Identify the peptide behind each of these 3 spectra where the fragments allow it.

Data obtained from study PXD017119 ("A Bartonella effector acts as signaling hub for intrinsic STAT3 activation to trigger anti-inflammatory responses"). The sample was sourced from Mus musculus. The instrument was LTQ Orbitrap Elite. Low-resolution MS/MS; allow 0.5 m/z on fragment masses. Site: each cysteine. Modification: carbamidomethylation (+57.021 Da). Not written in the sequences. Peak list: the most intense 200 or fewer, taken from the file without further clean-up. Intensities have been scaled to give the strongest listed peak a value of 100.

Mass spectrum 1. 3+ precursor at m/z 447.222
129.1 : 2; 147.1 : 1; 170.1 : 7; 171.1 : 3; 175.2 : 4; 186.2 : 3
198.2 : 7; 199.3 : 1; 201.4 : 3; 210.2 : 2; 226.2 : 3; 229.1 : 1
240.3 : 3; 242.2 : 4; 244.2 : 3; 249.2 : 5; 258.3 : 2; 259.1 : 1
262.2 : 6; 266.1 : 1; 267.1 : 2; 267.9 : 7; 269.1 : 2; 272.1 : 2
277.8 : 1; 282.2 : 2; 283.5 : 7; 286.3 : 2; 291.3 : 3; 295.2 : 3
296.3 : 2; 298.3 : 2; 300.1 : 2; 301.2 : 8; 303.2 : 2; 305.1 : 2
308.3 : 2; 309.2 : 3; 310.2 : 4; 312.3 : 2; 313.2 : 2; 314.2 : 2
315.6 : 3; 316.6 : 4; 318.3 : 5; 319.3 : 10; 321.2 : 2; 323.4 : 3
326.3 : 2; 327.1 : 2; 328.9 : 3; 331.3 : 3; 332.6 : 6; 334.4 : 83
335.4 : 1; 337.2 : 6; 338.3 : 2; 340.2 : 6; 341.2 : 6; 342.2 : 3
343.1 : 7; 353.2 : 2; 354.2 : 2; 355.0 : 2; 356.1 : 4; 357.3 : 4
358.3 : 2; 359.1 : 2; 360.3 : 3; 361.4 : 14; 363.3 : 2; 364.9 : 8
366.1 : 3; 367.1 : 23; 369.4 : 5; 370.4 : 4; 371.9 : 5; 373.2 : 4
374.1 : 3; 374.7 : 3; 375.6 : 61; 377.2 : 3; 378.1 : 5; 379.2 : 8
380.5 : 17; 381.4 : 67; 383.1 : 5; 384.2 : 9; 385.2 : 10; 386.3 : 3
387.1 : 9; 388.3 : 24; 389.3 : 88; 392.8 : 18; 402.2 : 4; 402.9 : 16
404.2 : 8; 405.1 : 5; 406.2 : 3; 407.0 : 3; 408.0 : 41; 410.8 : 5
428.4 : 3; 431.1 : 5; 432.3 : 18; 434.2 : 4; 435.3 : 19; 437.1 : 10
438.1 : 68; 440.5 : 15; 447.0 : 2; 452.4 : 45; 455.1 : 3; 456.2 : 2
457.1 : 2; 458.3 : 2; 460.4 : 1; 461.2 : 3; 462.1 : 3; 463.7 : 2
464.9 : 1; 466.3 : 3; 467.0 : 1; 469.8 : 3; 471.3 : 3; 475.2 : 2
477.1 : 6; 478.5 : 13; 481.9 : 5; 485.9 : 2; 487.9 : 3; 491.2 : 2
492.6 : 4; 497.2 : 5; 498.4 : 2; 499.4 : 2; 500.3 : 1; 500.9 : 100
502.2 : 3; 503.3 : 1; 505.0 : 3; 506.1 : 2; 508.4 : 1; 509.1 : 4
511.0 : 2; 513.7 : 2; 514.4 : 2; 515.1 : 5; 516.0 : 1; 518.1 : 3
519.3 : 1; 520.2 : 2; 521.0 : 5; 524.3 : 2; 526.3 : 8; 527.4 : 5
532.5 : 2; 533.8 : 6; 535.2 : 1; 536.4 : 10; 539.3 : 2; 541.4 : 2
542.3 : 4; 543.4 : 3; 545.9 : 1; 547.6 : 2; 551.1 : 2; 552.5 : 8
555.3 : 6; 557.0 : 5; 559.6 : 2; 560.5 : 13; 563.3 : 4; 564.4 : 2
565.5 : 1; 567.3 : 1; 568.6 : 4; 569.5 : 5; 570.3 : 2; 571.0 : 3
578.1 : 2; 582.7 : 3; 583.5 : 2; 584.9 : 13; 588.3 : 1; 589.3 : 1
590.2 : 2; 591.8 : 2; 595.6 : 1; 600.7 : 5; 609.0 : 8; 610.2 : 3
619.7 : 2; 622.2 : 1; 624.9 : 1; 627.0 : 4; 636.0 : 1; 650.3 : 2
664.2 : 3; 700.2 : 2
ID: TS[Phospho]APPSRPPPPR (55%); else T[Phospho]SAPPSRPPPPR (40%)
Peak assignments under the best match: 175.2 -> y1 | 334.4 -> y9+++ | 389.3 -> b7++ | 404.2 -> y7++ | 437.1 -> b4 | 438.1 -> b8++ | 452.4 -> y8++ | 466.3 -> y4 | 500.9 -> y9++ | 536.4 -> y10++ | 563.3 -> y5 | 564.4 -> y5 isotope

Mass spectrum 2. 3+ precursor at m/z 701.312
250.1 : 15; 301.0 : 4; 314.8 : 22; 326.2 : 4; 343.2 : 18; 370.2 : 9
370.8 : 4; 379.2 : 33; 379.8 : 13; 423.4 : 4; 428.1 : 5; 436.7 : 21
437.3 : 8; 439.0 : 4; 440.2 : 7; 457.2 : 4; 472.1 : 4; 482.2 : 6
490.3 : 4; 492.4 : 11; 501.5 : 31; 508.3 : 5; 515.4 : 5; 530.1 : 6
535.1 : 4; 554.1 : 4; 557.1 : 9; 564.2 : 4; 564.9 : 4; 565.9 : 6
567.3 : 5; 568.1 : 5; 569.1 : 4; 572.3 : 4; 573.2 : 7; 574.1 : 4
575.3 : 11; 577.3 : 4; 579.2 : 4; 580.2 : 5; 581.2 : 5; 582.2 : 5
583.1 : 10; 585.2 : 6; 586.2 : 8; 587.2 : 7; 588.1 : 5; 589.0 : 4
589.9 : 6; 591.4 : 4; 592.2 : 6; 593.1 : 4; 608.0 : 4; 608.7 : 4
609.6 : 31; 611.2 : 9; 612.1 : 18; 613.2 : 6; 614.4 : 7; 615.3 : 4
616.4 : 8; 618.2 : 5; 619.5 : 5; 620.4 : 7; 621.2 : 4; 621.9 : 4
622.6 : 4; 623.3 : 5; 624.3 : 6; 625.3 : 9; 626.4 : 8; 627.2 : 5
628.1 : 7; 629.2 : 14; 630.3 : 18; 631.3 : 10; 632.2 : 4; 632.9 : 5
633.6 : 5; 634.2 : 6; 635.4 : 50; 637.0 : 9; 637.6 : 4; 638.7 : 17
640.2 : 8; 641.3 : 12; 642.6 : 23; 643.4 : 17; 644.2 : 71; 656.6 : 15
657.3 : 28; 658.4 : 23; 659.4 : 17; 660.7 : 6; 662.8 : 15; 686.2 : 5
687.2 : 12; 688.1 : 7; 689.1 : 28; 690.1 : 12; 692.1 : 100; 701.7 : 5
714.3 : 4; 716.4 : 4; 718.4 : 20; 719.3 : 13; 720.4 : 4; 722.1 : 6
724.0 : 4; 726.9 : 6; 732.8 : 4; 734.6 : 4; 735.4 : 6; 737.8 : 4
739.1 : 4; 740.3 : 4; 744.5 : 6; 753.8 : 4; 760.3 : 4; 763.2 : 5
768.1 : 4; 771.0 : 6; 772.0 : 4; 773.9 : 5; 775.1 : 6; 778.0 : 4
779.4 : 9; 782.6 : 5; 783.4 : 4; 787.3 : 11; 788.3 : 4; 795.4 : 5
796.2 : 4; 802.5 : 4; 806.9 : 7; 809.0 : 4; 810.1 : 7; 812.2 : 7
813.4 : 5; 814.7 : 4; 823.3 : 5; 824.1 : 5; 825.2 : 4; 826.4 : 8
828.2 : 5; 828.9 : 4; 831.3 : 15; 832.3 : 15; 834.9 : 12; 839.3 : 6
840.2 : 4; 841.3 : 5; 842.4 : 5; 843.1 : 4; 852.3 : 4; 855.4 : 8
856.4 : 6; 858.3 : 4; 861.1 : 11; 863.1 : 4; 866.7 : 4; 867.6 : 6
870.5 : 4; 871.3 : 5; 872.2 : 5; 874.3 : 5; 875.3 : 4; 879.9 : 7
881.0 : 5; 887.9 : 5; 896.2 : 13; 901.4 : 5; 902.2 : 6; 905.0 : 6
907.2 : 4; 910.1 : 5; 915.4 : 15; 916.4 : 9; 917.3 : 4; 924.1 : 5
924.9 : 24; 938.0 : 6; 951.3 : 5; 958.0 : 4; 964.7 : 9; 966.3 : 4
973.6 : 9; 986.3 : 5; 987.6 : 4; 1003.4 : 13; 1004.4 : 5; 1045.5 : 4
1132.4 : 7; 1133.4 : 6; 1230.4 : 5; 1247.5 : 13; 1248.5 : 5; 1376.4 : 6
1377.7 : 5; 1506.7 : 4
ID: RGLLYDS[Phospho]SEEDEERPAR (75%); else RGLLYDSS[Phospho]EEDEERPAR (25%)
Peak assignments under the best match: 250.1 -> y4++ | 314.8 -> y5++ | 343.2 -> y3 | 379.2 -> y6++ | 440.2 -> b4 | 501.5 -> y8++ | 609.6 -> y10++ | 644.2 -> y11-H3PO4++ | 689.1 -> b12-H3PO4++ | 718.4 -> b6 | 787.3 -> b7-H3PO4 | 788.3 -> b7-H3PO4 isotope | 855.4 -> y7-NH3 | 915.4 -> b16-H3PO4++ | 964.7 -> b16++ or y16-H2O++ | 973.6 -> y16++ | 1003.4 -> b9-H3PO4 | 1004.4 -> b9-H3PO4 isotope | 1230.4 -> b10 | 1247.5 -> b11-H3PO4 | 1248.5 -> b11-H3PO4 isotope

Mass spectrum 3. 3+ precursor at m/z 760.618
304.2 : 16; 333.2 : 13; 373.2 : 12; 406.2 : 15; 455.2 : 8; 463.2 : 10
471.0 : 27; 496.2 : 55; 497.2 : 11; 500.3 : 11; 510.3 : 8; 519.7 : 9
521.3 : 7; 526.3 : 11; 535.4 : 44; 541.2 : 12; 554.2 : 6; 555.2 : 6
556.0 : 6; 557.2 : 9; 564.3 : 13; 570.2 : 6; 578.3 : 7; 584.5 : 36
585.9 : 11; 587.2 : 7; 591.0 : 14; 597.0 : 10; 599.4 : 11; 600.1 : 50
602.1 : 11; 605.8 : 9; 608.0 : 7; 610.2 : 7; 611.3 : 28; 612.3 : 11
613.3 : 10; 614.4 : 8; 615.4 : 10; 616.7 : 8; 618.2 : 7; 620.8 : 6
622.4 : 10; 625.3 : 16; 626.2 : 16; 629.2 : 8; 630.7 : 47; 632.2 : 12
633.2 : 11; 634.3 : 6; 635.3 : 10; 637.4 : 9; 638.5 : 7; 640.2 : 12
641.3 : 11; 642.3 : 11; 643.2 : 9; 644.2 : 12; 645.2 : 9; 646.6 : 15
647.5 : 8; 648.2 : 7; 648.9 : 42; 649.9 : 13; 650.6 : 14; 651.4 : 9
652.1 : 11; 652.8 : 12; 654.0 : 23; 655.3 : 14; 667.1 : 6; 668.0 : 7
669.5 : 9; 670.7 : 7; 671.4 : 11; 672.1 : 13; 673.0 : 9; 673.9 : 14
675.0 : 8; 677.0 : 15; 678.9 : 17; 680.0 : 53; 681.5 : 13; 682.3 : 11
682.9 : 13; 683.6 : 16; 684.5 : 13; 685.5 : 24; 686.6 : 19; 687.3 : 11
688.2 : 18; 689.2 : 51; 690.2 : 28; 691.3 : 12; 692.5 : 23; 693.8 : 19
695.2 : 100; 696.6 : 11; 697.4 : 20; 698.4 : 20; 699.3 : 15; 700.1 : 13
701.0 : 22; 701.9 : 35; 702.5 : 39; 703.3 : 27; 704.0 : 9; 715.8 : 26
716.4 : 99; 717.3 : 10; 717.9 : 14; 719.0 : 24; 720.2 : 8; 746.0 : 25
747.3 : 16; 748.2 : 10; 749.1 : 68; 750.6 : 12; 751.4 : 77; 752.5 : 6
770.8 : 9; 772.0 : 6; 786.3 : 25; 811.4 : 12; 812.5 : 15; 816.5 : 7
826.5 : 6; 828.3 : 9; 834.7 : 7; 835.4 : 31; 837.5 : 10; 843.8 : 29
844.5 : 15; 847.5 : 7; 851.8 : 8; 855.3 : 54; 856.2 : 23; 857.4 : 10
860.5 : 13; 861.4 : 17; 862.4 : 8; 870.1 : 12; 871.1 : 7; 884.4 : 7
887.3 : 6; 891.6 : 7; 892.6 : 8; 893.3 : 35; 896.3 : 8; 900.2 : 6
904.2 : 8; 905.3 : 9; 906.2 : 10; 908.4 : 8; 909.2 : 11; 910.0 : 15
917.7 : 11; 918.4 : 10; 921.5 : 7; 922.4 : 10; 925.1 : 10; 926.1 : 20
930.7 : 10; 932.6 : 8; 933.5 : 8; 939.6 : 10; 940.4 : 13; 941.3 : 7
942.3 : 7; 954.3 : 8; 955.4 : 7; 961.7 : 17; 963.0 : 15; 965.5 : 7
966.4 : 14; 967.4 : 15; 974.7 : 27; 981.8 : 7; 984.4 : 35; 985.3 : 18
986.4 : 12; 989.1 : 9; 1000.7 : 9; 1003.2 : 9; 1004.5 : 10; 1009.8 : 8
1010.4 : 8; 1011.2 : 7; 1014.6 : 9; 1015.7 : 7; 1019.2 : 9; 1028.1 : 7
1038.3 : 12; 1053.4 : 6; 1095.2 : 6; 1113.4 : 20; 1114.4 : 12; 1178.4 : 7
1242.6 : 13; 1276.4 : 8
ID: RFS[Phospho]HDGEEEEEDEDYGTR (99%)
Peak assignments: 304.2 -> b2 | 333.2 -> y3 | 373.2 -> b3-H3PO4 | 455.2 -> b7++ | 496.2 -> y4 | 497.2 -> y4 isotope | 510.3 -> b4-H3PO4 | 535.4 -> b9-H3PO4++ | 584.5 -> b9++ | 611.3 -> y5 | 612.3 -> y5 isotope | 648.9 -> b10++ | 835.4 -> b13++ | 855.3 -> y7 | 856.2 -> y7 isotope | 893.3 -> b14++ | 905.3 -> y15++ | 909.2 -> b7 | 967.4 -> y8-NH3 | 984.4 -> y8 | 985.3 -> y8 isotope | 1004.5 -> b17-H3PO4++ | 1038.3 -> b8 | 1113.4 -> y9 | 1114.4 -> y9 isotope